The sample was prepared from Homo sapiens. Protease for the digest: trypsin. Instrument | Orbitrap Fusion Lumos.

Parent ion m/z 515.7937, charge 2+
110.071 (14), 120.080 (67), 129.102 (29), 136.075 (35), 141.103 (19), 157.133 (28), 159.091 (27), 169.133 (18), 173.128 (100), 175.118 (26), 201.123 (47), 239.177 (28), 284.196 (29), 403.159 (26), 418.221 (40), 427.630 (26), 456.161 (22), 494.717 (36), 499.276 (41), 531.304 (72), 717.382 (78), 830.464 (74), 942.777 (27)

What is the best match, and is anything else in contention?
SILWIWGR - very high

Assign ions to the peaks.
y1 = 175.118, y3 = 418.221, y4 = 531.304, y5 = 717.382, y6 = 830.464, b2 = 201.123, a2 = 173.128, imm(W) = 159.091

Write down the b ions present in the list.
b2.